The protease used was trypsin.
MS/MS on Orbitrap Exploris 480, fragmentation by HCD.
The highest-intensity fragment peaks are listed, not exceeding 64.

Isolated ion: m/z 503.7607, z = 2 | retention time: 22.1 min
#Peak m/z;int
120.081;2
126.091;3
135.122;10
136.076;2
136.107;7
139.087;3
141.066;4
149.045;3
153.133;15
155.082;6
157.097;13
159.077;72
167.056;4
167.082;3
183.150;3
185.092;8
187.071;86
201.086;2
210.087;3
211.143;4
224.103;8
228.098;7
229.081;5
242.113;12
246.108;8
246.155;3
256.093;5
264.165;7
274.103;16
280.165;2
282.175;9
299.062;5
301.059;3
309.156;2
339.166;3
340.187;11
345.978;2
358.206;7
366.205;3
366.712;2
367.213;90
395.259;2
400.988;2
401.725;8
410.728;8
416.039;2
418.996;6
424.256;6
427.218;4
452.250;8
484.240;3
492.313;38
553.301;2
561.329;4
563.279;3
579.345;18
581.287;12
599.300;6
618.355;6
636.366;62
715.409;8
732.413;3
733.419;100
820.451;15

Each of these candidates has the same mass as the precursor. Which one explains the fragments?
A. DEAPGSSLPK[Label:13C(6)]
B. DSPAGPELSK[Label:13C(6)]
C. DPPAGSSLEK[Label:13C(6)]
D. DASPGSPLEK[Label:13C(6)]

Answer: D (DASPGSPLEK[Label:13C(6)]).

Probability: 0.99
Fragment matches:
y1 +K[Label:13C(6)]: 153.133
y2 +E: 282.175
y3 +L: 395.259
y4 +P: 492.313
y5 +S: 579.345
y6 +G: 636.366
y7 +P: 733.419
y7^2: 367.213
y8 +S: 820.451
y8^2: 410.728
b2 +DA: 187.071
b3 +S: 274.103
y1-H2O: 135.122
y1-NH3: 136.107
y2-H2O: 264.165
y5-H2O: 561.329
y6-H2O: 618.355
y7-H2O: 715.409
y7-H2O^2: 358.206
y8-H2O^2: 401.725
b3-H2O: 256.093
a2: 159.077
a3: 246.108
int PG: 155.082
int SP-CO: 157.097
int SP-H2O: 167.082
int PL-CO: 183.150
int SP: 185.092
int PL: 211.143
int SPG-H2O: 224.103
int SPG: 242.113
int PGSP: 339.166
int PLE: 340.187
int SPLE: 427.218
int PGSPL: 452.250